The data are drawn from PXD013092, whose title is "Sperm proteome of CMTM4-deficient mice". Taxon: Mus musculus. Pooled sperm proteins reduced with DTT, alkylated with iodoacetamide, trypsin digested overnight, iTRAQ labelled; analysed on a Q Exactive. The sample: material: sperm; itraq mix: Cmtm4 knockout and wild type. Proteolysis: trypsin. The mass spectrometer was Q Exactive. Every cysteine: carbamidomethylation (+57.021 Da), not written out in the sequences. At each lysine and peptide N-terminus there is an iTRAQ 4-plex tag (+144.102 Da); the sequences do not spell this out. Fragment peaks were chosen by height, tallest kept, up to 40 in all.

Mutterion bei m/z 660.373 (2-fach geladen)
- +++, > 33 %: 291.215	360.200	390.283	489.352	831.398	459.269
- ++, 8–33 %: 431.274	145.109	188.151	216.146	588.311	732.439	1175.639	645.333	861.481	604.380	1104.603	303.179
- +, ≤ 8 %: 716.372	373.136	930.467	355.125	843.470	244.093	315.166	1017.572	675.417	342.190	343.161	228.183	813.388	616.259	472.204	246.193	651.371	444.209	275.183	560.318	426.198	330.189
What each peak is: 291.215: y1+, 390.283: y2+, 489.352: y3+, 604.380: y4+, 675.417: y5+, 732.439: y6+, 861.481: y7+, 1017.572: y9+, 1104.603: y10+, 216.146: b1+, 303.179: b2+, 360.200: b3+, 459.269: b4+, 588.311: b5+, 645.333: b6+, 716.372: b7+, 831.398: b8+, 930.467: b9+, 843.470: y7-H2O+, 342.190: b3-H2O+, 813.388: b8-H2O+, 188.151: a1+, 275.183: a2+, 431.274: a4+, 560.318: a5+, 651.371: precursor-H2O++, 244.093: int(GAD), 343.161: int(GVEG), 373.136: int(EGAD), 145.109: tag ion
Likeliest peptide: ASGVEGADVVK
Conf.: secure
Modifications: only the fixed ones | Theoretical neutral mass: 1318.7336 Da | Matched intensity: 92% | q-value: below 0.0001 | Protein match: Hexokinase-1 (Hk1, P17710) | Residues: 233-243 | Organism: Mus musculus | Order not shown by the fragments: none